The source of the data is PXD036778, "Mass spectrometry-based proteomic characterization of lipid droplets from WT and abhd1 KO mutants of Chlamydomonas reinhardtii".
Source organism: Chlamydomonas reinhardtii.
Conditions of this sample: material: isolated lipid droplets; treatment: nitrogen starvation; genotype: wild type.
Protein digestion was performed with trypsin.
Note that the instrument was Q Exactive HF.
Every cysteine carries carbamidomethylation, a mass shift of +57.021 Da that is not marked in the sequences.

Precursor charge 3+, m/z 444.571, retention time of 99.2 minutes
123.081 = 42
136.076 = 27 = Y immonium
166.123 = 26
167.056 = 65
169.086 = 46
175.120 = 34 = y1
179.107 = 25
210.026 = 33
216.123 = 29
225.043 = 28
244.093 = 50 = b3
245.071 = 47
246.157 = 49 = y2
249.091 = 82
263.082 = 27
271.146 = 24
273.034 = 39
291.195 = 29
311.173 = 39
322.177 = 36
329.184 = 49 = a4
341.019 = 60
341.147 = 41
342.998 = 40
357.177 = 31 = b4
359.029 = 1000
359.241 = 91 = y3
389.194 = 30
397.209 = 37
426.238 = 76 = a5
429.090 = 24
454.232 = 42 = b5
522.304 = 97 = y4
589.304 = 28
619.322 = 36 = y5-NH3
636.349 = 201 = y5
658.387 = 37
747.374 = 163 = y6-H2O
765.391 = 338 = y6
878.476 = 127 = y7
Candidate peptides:
#1 ADGIPIENYIAR - confident
Molecular formula: C59H94N16O19
Monoisotopic mass: 1330.6881 Da
Matched intensity: 42%
Bond coverage: 9 of 11
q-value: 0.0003
Protein: Betaine lipid synthase (BTA1, Q6DN05)
Precursor neutral mass: 1330.691 Da
Stretches of unproven order: A1-G3